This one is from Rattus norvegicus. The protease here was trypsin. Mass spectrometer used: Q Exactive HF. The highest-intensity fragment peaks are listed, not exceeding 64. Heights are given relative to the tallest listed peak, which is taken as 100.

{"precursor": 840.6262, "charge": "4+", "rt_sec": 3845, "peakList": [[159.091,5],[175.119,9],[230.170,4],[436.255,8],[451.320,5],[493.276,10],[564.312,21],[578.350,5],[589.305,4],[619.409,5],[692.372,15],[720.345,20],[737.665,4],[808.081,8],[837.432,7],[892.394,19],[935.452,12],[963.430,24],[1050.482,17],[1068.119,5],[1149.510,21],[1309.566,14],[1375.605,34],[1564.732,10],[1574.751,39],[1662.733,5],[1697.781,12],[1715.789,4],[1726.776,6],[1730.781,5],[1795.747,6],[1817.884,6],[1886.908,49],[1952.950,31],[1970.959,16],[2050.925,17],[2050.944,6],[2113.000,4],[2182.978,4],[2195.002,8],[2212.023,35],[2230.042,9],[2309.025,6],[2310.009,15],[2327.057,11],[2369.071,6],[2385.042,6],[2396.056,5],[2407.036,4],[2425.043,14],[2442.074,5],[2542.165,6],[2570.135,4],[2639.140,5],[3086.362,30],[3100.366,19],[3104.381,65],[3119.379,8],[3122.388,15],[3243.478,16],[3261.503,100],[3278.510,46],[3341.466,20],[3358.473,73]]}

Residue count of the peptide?
27 residues long.

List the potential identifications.
[+304.2071]-MGAQQDDGSDVRPRS[+79.9663]PEWAGDMTQGQR (confident, 99%)

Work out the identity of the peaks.
y1 (175.119), y5 (589.305), y6 (720.345), y8 (892.394), y9 (963.430), y10 (1149.510), y12 (1375.605), y15 (1795.747), y17 (2050.925), y20 (2310.009), y21 (2425.043), b1 (436.255), b2 (493.276), b3 (564.312), b4 (692.372), b6 (935.452), b7 (1050.482), b10 (1309.566), b12 (1564.732), b14 (1817.884), b17^3+ (737.665), y15-H3PO4 (1697.781), y17-H3PO4 (1952.950), y20-H3PO4 (2212.023), y21-H3PO4 (2327.057), y21-H2O (2407.036), y22-H3PO4 (2442.074), y23-H3PO4 (2570.135), b15-H3PO4 (1886.908), b17-H3PO4 (2113.000), b21-H3PO4 (2542.165), immonium W (159.091)

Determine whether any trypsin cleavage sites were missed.
Number missed: 1, directly after R14.